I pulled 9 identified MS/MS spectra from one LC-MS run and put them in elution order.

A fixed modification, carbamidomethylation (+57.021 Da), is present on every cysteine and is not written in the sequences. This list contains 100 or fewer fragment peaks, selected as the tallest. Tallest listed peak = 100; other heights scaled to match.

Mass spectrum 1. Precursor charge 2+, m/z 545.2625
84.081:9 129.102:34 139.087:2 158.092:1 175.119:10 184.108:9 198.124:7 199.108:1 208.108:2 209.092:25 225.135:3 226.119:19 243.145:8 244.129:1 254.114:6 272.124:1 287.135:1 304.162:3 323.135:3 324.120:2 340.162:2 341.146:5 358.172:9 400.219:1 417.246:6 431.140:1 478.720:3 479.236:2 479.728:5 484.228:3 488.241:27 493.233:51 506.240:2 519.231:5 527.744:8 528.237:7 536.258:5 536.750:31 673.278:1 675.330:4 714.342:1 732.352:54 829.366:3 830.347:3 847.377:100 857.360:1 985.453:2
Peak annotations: 847.377 = y7, 732.352 = y6, 536.750 = p-17^2, 488.241 = y8^2, 226.119 = b2-17, 175.119 = y1, 84.081 = imm. K-17, 358.172 = b3, 243.145 = b2, 417.246 = y3, 341.146 = b3-17, 536.258 = p-18^2, 479.728 = y8-17^2, 675.330 = y5, 225.135 = b2-18, 829.366 = y7-18, 304.162 = y2, 830.347 = y7-17, 340.162 = b3-18, 479.236 = y8-18^2, 673.278 = b6, 431.140 = internal DGEE, 287.135 = y2-17, 400.219 = y3-17, 244.129 = internal KD, 714.342 = y6-18, 158.092 = y1-17
Proposed peptide: NKDGEELER - 0.99
Chemical formula: C43H72N14O19; Calculated mass: 1088.5098 Da; Bond coverage: 7 of 8; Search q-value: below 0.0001

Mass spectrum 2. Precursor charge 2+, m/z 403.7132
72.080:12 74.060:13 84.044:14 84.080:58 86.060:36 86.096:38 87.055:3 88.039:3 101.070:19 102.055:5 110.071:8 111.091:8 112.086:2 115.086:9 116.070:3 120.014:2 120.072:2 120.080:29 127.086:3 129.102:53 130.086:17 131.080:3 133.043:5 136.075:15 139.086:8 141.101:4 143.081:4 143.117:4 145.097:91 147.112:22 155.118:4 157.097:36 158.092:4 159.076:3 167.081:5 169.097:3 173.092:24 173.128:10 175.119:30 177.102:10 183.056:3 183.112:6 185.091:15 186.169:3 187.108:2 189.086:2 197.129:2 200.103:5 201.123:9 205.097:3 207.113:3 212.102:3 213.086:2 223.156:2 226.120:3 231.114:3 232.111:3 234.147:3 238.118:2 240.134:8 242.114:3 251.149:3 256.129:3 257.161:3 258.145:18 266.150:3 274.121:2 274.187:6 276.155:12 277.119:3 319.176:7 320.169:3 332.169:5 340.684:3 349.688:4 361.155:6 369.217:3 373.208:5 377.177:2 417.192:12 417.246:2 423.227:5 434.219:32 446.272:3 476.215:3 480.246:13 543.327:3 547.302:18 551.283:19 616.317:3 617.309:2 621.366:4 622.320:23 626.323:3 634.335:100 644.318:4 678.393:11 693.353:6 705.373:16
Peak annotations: 634.335 = y5, 145.097 = a2, 86.096 = imm. L/I, 434.219 = y3, 175.119 = y1, 173.092 = b2, 547.302 = y4, 705.373 = y6, 74.060 = a1, 417.192 = y3-17, 72.080 = imm. V, 361.155 = internal SLC, 274.187 = y2, 133.043 = imm. C(cam), 373.208 = b4, 158.092 = y1-17, 257.161 = y2-17, 242.114 = b3-18, 617.309 = y5-17, 112.086 = imm. R-17
Proposed peptide: TASLCVR - 0.99
Chemical formula: C32H59N11O11S; Calculated mass: 805.4116 Da; Bond coverage: 6 of 6; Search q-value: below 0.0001

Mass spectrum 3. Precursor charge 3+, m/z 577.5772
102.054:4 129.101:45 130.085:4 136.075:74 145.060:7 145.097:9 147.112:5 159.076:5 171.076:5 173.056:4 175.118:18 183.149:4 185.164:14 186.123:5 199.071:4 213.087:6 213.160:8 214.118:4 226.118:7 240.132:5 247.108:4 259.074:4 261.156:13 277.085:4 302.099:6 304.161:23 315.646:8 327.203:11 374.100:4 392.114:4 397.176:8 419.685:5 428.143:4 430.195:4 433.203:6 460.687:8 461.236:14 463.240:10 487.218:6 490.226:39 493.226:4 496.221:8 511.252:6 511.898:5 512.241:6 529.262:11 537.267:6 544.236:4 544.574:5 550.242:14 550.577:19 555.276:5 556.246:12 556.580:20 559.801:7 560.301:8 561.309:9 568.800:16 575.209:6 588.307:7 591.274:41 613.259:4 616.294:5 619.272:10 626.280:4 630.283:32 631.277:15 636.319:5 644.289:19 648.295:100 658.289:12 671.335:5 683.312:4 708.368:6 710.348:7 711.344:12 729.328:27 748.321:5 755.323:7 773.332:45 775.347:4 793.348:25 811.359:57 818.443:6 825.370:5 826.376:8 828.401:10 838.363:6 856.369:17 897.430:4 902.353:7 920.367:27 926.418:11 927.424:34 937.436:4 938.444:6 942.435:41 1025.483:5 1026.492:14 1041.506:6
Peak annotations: 648.295 = y6, 136.075 = imm. Y, 811.359 = y7, 773.332 = b7, 591.274 = y5, 490.226 = y4, 630.283 = y6-18, 920.367 = b8, 793.348 = y7-18, 304.161 = y2, 556.580 = p-64^3+i, 644.289 = b6, 175.118 = y1, 856.369 = b8-64, 556.246 = p-64^3, 529.262 = b5, 315.646 = y6-18^2, 397.176 = y7-18^2, 460.687 = b8^2, 145.060 = a2, 755.323 = b7-18, 902.353 = b8-18, 433.203 = y3, 511.252 = b5-18, 302.099 = b3, 159.076 = internal GT, 616.294 = a6, 392.114 = internal DEM(+15.99), 626.280 = b6-18, 173.056 = b2, 259.074 = internal EM(+15.99)-18, 277.085 = internal EM(+15.99), 102.054 = imm. E, 374.100 = internal DEM(+15.99)-18, 430.195 = b4
Proposed peptide: DGEKVDEM(+15.99)YGTGEER - 0.99
Chemical formula: C69H107N19O31S; Calculated mass: 1729.7101 Da; Bond coverage: 13 of 14; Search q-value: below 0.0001

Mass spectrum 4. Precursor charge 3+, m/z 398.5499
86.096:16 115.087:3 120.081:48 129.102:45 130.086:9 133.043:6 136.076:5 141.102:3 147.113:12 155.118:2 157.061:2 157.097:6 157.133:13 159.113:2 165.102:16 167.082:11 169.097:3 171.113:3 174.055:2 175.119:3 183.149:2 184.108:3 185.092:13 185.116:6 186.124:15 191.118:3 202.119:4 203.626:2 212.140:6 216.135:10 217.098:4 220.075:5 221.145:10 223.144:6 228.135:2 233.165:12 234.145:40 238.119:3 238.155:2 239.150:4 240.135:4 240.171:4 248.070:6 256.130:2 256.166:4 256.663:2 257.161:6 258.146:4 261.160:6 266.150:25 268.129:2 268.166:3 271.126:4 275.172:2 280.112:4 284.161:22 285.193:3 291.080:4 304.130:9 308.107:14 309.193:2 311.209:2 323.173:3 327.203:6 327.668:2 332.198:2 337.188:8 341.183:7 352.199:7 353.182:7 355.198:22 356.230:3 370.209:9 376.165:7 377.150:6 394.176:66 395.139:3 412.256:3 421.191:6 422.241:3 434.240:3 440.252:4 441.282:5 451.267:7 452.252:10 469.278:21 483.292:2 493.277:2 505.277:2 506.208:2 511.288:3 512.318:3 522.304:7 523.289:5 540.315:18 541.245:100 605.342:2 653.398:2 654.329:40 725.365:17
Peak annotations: 541.245 = y4, 394.176 = y3, 120.081 = imm. F, 129.102 = y1-18, 234.145 = y2, 654.329 = y5, 266.150 = b3-17, 284.161 = internal PSV, 355.198 = internal PSVA, 469.278 = b5, 540.315 = b6, 725.365 = y6, 86.096 = imm. L/I, 186.124 = b2, 308.107 = internal FC, 185.092 = internal PS, 147.113 = y1, 233.165 = internal LF-28, 167.082 = internal PS-18, 452.252 = b5-17, 216.135 = y2-18, 370.209 = b4, 130.086 = y1-17, 376.165 = y3-18, 353.182 = b4-17, 352.199 = b4-18, 522.304 = b6-18, 451.267 = b5-18, 157.097 = internal PS-28, 133.043 = imm. C(cam), 421.191 = internal LFC, 377.150 = y3-17, 327.203 = b7^2, 248.070 = internal CS, 261.160 = internal LF, 220.075 = internal CS-28, 441.282 = a5, 523.289 = b6-17, 240.135 = internal SVA-18, 258.146 = internal SVA, 271.126 = y4^2, 280.112 = internal FC-28, 169.097 = b2-17, 412.256 = internal KPSV, 395.139 = internal FCS, 512.318 = a6, 171.113 = internal VA, 332.198 = internal ALF, 327.668 = y5^2, 653.398 = b7
Proposed peptide: GKPSVALFCSK - 0.99
Chemical formula: C53H88N14O15S; Calculated mass: 1192.6274 Da; Bond coverage: 8 of 10; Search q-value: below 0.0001

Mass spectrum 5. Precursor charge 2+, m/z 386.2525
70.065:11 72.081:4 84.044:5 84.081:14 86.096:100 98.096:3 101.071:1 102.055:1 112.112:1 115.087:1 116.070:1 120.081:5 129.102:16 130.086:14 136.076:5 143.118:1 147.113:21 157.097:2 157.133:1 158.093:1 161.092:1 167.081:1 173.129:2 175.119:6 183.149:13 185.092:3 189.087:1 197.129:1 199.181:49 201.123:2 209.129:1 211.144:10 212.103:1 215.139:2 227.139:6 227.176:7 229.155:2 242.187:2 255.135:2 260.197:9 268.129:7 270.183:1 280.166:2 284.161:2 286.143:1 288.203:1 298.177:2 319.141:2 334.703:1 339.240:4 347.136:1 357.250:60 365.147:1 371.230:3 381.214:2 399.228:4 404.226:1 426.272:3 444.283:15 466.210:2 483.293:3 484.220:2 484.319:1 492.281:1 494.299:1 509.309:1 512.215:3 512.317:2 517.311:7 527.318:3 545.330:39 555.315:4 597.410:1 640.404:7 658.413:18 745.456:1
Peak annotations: 86.096 = imm. L/I, 357.250 = y3, 199.181 = a2, 545.330 = y5, 147.113 = y1, 658.413 = y6, 129.102 = y1-18, 444.283 = y4, 130.086 = y1-17, 84.081 = imm. K-17, 183.149 = internal PL-28, 70.065 = imm. P, 211.144 = internal PL, 260.197 = y2, 268.129 = internal TSP-18, 227.176 = b2, 640.404 = y6-18, 339.240 = y3-18, 527.318 = y5-18, 185.092 = internal SP, 426.272 = y4-18, 298.177 = internal SPL, 242.187 = y2-18, 157.097 = internal SP-28, 215.139 = internal LT, 280.166 = internal SPL-18, 197.129 = internal LT-18, 161.092 = internal TS-28, 494.299 = b5-18, 189.087 = internal TS, 286.143 = internal TSP, 167.081 = internal SP-18
Proposed peptide: LLTSPLK - 0.99
Chemical formula: C36H66N8O10; Calculated mass: 770.4902 Da; Bond coverage: 6 of 6; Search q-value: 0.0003

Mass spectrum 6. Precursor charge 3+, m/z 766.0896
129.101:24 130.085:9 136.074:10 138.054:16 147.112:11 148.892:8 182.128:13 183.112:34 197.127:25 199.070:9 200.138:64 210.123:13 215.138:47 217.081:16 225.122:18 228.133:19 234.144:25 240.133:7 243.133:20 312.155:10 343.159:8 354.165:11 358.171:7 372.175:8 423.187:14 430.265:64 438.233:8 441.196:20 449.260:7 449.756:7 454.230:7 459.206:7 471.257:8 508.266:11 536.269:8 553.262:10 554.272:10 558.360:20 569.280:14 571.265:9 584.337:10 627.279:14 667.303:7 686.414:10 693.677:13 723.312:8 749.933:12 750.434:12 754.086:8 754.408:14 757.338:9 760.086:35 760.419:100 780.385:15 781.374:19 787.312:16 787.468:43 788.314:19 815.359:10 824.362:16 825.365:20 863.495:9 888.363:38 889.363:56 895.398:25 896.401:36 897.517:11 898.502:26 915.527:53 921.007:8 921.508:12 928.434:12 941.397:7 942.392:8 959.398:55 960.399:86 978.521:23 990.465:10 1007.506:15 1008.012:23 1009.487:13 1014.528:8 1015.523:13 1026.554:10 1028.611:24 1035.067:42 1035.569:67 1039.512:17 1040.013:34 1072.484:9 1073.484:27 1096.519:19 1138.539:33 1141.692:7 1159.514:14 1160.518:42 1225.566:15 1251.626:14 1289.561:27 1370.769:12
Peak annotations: 760.419 = p-17^3, 1035.569 = y18^2+i, 200.138 = a2, 430.265 = y4, 915.527 = y8, 787.468 = y7, 1035.067 = y18^2, 760.086 = p-18^3, 1138.539 = b10-17, 898.502 = y8-17, 234.144 = y2, 1028.611 = y9, 129.101 = y1-18, 978.521 = y17^2, 558.360 = y5, 781.374 = b7-17, 228.133 = b2, 780.385 = b7-18, 1251.626 = b11-17, 569.280 = b10-18^2, 210.123 = b2-18, 750.434 = y13^2+i, 749.933 = y13^2, 1370.769 = y12, 921.508 = y16^2+i, 147.112 = y1, 897.517 = y8-18, 1026.554 = y18-17^2, 686.414 = y6, 553.262 = b5-18, 130.085 = y1-17, 571.265 = b5, 863.495 = y15^2, 471.257 = internal DNLK, 438.233 = b4-18, 343.159 = internal DNL, 921.007 = y16^2, 358.171 = internal KND, 449.260 = y8-18^2, 449.756 = y8-17^2, 667.303 = b6-18, 1141.692 = y10
Proposed peptide: QVLDDNLKNDLIQTQKPVSK - 0.99
Chemical formula: C99H170N28O34; Calculated mass: 2295.2434 Da; Bond coverage: 15 of 19; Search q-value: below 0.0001
Probable second peptide in the scan: ELESLATCGM(+15.99)FEK, charge 2, m/z 765.85; its peaks: 243.133 = b2, 372.175 = b3, 459.206 = b4, 627.279 = y5, 787.312 = y6, 888.363 = y7, 959.398 = y8, 1072.484 = y9, 1159.514 = y10

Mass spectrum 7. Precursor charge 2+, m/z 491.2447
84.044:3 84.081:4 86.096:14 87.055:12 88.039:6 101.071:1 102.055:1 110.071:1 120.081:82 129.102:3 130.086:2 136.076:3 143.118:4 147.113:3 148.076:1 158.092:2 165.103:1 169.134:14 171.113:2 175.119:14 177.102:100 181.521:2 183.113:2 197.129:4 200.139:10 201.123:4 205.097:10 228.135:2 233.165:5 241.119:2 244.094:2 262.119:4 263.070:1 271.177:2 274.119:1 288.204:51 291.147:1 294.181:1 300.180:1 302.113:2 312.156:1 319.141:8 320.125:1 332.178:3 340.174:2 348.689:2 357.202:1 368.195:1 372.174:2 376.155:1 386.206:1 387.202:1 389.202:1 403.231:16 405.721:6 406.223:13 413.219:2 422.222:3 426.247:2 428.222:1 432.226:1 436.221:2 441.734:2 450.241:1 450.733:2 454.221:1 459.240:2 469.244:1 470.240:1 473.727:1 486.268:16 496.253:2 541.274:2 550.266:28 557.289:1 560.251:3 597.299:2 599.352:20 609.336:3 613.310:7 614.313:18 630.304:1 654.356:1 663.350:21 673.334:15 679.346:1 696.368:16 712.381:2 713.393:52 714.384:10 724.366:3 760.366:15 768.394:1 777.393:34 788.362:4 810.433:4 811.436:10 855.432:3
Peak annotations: 177.102 = a2, 120.081 = imm. F, 713.393 = y6-64, 288.204 = y2, 777.393 = y6, 550.266 = y4, 663.350 = y5, 599.352 = y5-64, 403.231 = y3, 486.268 = y4-64, 760.366 = y6-17, 175.119 = y1, 86.096 = imm. L/I, 87.055 = imm. N, 205.097 = b2, 200.139 = internal NL-28, 319.141 = b3, 88.039 = imm. D, 262.119 = internal FN, 332.178 = y5^2, 271.177 = y2-17, 302.113 = b3-17, 158.092 = y1-17, 228.135 = internal NL, 432.226 = b4, 454.221 = y7-17^2, 389.202 = y6^2, 376.155 = internal LM(+15.99)D, 357.202 = y6-64^2, 300.180 = y5-64^2, 263.070 = internal M(+15.99)D, 291.147 = a3, 386.206 = y3-17
Proposed peptide: GFNLM(+15.99)DLR - 0.99
Chemical formula: C42H68N12O13S; Calculated mass: 980.4750 Da; Bond coverage: 6 of 7; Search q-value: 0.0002

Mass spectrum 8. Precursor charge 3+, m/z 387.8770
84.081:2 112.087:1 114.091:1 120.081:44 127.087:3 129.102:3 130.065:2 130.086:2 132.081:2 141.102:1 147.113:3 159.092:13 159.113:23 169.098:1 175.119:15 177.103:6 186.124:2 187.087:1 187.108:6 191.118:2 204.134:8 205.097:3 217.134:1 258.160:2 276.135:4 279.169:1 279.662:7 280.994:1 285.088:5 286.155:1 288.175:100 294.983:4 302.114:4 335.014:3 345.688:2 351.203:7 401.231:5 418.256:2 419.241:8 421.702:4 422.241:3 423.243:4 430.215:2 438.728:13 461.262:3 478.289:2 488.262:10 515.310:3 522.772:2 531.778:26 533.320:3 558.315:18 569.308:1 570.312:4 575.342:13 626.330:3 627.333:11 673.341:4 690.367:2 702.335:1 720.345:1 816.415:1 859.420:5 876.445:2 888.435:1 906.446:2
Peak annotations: 288.175 = y4^2, 120.081 = imm. F, 531.778 = y8^2, 159.113 = a2, 558.315 = y4-17, 175.119 = y1, 438.728 = y6^2, 159.092 = imm. W, 575.342 = y4, 488.262 = y7^2, 279.662 = y4-17^2, 187.108 = b2, 859.420 = y6-17, 401.231 = internal PFR, 673.341 = y5-17, 302.114 = internal WD, 461.262 = y3-17, 690.367 = y5, 345.688 = y5^2, 522.772 = y8-18^2, 478.289 = y3, 258.160 = internal VW-28, 430.215 = y6-17^2, 876.445 = y6, 286.155 = internal VW, 112.087 = imm. R-17, 169.098 = b2-18
Proposed peptide: VSVWDPFRR - 0.99
Chemical formula: C54H80N16O13; Calculated mass: 1160.6091 Da; Bond coverage: 7 of 8; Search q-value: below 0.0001

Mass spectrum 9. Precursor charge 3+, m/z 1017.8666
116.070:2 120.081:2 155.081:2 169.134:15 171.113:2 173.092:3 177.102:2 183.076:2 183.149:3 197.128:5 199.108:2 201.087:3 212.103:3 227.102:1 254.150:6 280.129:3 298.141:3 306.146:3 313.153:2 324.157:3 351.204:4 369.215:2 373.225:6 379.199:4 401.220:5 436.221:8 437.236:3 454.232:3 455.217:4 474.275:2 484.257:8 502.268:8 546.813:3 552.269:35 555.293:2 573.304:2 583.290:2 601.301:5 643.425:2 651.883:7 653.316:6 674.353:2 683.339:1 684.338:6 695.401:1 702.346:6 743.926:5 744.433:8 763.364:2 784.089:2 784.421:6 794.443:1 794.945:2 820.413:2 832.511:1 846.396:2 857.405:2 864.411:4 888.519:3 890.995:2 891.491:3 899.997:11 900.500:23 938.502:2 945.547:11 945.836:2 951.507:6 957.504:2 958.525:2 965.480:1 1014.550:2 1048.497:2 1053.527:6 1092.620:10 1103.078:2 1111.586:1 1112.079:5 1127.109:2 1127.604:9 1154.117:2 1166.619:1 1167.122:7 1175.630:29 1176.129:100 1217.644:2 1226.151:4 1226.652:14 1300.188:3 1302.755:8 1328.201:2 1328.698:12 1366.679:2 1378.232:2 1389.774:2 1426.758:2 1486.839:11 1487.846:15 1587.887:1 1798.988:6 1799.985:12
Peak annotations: 552.269 = internal PPELD, 1175.630 = y23^2, 1487.846 = y15+i, 1799.985 = y18+i, 945.547 = y10, 899.997 = y18^2, 1486.839 = y15, 1092.620 = y11, 1302.755 = y13, 436.221 = b5-18, 744.433 = y15^2+i, 502.268 = internal PVGFT, 651.883 = y13^2, 1167.122 = y23-17^2, 254.150 = internal PVG, 684.338 = b7-18, 1798.988 = y18, 702.346 = b7, 743.926 = y15^2, 601.301 = b6, 401.220 = internal PVGF, 455.217 = internal PELD, 1226.151 = y24^2, 379.199 = b4-18, 306.146 = internal GFT, 280.129 = b3-18, 891.491 = y18-17^2, 201.087 = b2, 888.519 = y9, 173.092 = a2, 324.157 = internal PPE, 546.813 = y11^2, 298.141 = b3, 454.232 = b5, 643.425 = y6, 674.353 = a7, 1127.109 = y22^2, 313.153 = internal PNT, 890.995 = y18-18^2, 957.504 = y19^2, 573.304 = a6, 1217.644 = y24-17^2, 183.076 = b2-18, 794.945 = y16^2+i, 1389.774 = y14, 1328.201 = y26^2, 120.081 = imm. F, 583.290 = b6-18, 1166.619 = y23-18^2, 1587.887 = y16, 695.401 = y14^2, 794.443 = y16^2
Proposed peptide: EAPVGFTPPELDPNTPSPIFGGSTGGLLRK - 0.99
Chemical formula: C138H215N35O43; Calculated mass: 3050.5713 Da; Bond coverage: 17 of 29; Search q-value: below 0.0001

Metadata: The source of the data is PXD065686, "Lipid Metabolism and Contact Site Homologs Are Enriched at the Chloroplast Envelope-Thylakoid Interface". Species sampled: Lathyrus oleraceus. Conditions of this sample: material: chloroplast membrane fraction; extract: sucrose gradient membrane fraction, in-gel tryptic digest. Proteins were proteolysed with trypsin. Acquired on Orbitrap Eclipse.